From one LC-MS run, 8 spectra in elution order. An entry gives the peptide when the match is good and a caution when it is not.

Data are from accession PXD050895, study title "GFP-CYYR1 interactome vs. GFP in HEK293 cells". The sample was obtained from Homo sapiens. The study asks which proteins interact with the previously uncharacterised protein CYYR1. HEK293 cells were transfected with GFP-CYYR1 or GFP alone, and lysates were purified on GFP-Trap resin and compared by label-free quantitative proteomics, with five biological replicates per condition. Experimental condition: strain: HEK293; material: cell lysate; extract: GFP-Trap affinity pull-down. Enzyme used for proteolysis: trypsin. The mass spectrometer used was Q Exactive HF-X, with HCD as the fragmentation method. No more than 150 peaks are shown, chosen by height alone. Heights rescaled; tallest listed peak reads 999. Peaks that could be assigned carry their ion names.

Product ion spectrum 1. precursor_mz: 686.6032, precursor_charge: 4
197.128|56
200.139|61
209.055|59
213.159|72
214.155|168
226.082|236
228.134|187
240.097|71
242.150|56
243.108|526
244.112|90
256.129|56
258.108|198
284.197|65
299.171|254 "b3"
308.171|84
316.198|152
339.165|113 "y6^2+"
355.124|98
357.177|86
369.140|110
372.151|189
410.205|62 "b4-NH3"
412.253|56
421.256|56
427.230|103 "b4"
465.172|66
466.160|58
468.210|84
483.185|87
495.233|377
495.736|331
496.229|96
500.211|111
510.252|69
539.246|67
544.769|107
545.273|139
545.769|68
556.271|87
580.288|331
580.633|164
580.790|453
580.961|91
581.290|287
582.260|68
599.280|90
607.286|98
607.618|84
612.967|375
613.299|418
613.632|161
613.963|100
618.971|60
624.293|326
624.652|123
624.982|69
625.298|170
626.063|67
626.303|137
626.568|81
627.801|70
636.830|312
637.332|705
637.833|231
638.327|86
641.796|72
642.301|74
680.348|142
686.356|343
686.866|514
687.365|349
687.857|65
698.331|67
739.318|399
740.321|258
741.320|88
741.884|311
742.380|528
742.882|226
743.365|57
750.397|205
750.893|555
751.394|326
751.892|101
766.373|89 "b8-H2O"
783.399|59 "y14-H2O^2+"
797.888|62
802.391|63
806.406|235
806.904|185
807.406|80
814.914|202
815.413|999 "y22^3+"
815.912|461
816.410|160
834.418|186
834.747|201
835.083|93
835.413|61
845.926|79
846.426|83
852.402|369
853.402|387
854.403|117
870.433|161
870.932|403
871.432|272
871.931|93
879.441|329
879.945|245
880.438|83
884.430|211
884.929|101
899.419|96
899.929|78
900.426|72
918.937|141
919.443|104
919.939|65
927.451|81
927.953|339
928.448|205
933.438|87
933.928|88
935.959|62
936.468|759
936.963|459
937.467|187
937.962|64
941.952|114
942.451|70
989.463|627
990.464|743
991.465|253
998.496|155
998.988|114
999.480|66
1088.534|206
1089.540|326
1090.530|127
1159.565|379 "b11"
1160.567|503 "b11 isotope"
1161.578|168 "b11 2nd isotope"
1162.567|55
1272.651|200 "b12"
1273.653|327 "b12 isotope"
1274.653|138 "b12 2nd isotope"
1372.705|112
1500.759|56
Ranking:
* AINQQTGAFVEISRQLPPN(+0.98)GDPNFK as its M+1 isotope (0.30)

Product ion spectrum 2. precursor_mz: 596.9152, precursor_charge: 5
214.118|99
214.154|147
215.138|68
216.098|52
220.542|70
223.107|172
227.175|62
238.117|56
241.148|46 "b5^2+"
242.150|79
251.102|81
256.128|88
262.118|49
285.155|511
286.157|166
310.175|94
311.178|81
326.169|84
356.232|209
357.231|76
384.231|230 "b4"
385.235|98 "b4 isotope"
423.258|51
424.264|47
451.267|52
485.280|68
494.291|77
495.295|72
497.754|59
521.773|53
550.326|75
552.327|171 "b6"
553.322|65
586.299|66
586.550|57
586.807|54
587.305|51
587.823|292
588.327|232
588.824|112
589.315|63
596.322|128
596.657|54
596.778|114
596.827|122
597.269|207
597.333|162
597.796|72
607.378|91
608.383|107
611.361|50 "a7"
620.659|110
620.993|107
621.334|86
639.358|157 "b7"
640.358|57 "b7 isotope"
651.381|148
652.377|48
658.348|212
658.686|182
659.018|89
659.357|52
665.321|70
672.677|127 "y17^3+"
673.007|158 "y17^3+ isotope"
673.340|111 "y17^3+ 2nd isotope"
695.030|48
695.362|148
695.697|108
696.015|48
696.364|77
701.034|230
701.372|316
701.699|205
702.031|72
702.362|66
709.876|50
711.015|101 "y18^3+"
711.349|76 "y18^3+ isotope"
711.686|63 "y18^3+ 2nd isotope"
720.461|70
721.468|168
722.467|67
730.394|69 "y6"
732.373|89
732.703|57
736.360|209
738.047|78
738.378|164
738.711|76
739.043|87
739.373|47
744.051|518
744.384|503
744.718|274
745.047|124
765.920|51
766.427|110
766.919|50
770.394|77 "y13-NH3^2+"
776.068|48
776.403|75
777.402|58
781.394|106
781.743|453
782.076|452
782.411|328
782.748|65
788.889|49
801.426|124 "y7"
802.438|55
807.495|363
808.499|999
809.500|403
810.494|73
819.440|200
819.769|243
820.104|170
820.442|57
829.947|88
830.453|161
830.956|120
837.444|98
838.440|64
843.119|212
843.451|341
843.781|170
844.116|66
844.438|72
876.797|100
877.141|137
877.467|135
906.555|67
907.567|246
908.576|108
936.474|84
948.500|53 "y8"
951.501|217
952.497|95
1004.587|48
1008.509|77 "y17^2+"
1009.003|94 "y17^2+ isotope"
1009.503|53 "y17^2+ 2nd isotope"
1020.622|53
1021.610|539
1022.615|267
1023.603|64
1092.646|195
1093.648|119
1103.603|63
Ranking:
* RGGIPASPIDPFQSRLDSHFAGLFTHR as its M+1 isotope (0.90)

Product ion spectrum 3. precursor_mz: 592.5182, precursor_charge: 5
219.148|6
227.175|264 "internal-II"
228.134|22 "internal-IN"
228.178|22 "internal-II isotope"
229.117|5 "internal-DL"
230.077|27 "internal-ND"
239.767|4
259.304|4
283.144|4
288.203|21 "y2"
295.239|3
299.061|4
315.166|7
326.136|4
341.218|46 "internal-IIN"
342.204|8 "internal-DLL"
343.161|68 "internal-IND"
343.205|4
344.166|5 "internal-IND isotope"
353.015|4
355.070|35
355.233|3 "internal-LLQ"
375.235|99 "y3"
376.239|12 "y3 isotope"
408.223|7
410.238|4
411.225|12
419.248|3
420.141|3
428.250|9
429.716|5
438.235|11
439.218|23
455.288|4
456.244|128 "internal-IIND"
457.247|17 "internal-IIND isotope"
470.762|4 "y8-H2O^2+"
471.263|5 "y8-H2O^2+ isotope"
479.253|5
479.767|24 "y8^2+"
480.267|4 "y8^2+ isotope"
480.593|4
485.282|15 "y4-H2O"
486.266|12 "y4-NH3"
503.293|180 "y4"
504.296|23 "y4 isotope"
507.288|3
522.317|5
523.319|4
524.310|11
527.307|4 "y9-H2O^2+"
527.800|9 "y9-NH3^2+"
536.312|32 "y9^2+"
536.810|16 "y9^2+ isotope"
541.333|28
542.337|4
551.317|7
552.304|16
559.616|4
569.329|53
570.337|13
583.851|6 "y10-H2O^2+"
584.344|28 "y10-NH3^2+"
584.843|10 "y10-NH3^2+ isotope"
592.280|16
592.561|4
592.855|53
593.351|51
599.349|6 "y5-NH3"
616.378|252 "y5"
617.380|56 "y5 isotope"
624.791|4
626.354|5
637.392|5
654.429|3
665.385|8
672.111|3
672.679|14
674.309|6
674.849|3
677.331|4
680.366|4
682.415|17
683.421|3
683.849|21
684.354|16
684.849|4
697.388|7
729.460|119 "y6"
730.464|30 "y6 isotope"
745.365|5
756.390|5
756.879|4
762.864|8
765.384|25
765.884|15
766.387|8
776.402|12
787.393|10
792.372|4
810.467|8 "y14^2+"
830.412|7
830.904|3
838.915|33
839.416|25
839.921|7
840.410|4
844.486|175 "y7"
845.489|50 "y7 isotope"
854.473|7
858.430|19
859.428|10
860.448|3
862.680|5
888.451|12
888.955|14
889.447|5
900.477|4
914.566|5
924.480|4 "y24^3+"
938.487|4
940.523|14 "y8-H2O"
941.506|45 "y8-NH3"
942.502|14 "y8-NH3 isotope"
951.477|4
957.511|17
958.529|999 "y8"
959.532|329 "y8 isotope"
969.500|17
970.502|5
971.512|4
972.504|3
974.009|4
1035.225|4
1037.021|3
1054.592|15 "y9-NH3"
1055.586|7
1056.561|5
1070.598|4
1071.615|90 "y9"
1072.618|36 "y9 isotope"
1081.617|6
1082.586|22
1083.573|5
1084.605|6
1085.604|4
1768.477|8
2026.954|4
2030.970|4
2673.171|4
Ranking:
* IAHIM(+15.99)GPPDRCEHAARIINDLLQSLR as its M+3 isotope (0.90)

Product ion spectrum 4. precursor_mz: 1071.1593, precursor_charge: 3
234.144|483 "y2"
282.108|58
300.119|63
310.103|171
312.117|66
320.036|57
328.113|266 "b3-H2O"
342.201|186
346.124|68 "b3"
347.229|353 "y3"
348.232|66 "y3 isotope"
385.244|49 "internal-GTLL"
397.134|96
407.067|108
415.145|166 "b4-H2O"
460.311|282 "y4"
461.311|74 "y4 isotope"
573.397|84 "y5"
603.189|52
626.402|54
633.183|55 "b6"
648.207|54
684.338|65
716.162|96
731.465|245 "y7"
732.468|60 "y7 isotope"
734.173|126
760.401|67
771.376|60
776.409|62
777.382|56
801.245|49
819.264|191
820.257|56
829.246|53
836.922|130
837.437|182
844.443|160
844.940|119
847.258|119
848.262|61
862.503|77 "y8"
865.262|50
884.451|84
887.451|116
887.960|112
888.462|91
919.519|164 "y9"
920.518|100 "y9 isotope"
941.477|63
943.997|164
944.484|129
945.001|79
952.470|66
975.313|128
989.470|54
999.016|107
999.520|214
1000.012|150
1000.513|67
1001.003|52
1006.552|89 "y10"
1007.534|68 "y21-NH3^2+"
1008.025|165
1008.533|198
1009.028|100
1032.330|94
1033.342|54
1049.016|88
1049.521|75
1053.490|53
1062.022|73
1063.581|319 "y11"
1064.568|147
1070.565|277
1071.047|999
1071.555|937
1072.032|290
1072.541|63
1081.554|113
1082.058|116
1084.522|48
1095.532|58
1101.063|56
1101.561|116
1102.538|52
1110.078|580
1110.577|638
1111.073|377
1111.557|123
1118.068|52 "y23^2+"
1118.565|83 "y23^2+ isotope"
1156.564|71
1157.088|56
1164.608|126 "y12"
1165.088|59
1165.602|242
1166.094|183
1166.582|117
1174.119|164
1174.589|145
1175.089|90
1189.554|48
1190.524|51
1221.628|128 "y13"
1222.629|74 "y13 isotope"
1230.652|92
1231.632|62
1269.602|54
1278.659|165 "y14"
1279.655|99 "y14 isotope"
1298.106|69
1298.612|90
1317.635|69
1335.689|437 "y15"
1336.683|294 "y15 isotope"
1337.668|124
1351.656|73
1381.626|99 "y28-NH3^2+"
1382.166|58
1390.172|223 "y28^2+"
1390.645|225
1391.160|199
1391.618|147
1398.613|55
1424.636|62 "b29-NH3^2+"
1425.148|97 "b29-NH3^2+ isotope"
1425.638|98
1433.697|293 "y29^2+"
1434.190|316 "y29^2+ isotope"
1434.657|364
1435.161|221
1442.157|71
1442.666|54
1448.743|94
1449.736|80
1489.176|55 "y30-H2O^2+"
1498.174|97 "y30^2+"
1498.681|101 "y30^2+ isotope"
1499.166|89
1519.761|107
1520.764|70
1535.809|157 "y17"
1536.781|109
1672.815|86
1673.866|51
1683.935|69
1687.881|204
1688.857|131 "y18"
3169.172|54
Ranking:
* ESESCD(-18.01)CLQGFQLTH(+15.99)SLGGGTGSGMGTLLISK (0.40)

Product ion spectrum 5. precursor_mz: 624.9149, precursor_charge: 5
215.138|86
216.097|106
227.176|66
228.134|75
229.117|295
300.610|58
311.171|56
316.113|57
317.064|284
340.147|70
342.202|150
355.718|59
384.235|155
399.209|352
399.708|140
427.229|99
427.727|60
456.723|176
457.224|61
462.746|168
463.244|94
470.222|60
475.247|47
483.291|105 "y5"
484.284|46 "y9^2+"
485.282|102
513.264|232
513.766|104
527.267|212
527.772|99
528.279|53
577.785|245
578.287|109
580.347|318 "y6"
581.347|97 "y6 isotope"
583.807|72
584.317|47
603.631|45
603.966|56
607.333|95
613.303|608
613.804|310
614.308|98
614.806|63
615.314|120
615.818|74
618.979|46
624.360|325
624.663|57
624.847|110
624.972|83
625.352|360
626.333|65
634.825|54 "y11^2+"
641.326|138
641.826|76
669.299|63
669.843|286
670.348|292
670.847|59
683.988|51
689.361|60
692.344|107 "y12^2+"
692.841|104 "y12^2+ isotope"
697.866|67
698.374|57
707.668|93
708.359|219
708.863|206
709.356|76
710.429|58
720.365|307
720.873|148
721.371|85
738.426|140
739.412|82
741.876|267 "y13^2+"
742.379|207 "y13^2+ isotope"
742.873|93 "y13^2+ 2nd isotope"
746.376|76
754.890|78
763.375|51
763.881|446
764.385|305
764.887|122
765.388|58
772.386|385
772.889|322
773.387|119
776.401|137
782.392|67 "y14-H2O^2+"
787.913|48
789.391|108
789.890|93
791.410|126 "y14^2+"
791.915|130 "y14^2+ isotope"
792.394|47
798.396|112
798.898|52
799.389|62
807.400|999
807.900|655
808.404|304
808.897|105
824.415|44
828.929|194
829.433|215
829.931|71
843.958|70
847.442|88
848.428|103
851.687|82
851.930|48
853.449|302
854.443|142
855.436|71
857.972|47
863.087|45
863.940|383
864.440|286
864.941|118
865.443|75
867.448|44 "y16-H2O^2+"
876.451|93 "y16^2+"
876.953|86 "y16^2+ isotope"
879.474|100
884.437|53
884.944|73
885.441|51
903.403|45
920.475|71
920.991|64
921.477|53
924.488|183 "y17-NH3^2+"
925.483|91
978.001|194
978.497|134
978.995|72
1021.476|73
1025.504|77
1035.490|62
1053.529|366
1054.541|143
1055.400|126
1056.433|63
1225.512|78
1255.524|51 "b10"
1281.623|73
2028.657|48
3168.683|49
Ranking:
* SLFNRMDFEDLGLVVDWDHHLPPPAAK as its M+1 isotope (0.90)

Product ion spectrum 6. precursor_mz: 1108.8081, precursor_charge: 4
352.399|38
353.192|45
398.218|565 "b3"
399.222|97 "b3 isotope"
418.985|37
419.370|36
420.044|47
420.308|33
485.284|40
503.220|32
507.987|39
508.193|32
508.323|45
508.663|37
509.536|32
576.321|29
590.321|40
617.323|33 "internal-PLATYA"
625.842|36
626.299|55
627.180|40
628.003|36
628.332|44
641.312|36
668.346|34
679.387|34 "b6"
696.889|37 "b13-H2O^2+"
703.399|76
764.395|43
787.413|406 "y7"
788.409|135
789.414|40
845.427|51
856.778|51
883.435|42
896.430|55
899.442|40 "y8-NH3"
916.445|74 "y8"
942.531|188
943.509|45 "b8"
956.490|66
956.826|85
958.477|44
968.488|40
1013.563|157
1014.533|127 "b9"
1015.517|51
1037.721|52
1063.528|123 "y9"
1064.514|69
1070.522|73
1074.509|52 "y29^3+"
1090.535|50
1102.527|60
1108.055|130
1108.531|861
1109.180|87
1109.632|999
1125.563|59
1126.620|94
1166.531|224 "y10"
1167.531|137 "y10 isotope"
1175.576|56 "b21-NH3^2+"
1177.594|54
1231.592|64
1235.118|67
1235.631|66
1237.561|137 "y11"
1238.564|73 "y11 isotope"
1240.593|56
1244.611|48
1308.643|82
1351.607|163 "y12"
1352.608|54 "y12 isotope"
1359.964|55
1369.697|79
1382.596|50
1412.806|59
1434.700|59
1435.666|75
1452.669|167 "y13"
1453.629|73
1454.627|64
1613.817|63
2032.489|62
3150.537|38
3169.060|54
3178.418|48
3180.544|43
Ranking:
* IHFPLATYAPVISAEKAYHEQLSVAEITNACFEPANQMVK as its M+1 isotope (0.85)

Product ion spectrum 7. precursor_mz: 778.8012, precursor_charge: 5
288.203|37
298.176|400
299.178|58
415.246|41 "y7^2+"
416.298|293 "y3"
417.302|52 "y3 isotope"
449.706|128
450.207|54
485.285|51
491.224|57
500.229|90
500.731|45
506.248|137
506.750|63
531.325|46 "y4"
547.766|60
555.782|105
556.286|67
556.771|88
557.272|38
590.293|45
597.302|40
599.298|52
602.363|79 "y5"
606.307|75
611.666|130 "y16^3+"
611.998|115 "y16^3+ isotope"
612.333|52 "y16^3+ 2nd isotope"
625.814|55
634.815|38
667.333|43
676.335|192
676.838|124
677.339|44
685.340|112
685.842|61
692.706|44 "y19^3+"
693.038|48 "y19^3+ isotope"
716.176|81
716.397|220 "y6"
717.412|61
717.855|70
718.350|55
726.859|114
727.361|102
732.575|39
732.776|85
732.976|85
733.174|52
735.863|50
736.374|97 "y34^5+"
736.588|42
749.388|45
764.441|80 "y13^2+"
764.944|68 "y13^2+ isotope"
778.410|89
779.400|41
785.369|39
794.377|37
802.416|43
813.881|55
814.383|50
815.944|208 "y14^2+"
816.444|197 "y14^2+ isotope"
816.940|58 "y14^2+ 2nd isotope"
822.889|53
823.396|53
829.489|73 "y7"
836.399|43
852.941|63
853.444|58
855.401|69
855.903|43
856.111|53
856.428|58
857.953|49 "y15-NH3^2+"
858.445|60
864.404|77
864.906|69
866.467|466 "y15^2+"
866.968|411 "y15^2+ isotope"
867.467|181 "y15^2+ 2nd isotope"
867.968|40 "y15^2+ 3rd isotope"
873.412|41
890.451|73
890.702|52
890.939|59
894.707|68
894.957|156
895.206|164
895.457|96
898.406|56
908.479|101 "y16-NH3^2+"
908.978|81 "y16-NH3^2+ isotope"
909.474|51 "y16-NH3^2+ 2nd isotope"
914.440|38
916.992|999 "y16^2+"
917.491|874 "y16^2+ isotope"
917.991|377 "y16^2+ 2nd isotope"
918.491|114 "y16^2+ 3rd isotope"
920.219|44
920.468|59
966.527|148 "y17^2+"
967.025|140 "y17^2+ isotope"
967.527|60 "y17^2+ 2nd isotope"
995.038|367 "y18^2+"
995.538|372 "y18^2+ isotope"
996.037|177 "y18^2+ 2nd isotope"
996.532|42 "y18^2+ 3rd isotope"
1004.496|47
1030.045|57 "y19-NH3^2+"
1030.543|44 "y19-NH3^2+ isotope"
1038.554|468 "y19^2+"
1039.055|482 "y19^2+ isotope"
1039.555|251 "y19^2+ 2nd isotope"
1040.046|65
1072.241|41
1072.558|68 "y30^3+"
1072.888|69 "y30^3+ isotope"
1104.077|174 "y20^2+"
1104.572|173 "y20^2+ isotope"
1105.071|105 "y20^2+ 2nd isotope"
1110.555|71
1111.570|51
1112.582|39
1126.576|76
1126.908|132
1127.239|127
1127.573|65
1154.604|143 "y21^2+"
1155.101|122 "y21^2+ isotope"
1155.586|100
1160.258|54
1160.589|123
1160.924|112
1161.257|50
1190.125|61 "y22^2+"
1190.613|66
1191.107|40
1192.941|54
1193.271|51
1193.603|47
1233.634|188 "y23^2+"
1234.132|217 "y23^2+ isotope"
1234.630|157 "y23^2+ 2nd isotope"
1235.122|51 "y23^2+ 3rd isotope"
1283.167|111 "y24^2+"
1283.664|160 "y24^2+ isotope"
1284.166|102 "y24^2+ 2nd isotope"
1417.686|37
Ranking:
* LPTPTYGDLN(+0.98)HLVSATMSGVTTCLRFPGQLNADLRK as its M+2 isotope (0.80)
* LPTPTYGDLNHLVSATMSGVTTCLRFPGQLNADLRK as its M+3 isotope (0.05)

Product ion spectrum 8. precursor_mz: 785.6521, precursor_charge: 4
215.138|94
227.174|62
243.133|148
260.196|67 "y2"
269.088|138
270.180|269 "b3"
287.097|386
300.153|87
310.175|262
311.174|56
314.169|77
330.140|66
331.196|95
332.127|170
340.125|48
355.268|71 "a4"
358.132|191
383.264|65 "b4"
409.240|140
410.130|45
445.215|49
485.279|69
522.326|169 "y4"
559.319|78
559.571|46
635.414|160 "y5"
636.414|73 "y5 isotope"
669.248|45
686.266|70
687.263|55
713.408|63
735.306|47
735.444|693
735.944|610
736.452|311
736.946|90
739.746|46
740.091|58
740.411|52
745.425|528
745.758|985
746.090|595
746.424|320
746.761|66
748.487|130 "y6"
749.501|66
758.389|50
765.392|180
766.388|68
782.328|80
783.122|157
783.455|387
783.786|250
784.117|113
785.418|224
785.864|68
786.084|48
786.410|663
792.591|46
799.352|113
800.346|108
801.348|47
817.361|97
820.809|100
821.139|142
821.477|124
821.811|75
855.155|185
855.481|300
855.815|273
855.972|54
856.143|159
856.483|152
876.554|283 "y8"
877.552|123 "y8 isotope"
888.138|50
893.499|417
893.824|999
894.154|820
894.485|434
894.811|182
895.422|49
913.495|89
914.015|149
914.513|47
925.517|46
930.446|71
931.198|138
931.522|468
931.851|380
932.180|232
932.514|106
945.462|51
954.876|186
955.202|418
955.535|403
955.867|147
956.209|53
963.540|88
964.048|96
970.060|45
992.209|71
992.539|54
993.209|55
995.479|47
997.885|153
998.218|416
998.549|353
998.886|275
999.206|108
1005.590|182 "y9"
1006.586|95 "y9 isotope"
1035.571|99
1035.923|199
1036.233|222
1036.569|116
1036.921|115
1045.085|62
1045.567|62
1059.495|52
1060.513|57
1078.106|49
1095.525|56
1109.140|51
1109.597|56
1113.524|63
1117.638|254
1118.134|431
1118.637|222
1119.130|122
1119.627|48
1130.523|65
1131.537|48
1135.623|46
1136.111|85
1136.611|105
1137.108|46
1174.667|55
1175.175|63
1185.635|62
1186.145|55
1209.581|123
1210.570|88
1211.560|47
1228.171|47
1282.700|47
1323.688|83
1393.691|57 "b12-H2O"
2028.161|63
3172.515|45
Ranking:
* VVAIYDYTKDKDDELSFMEGAIIYVIK as its M+1 isotope (0.90)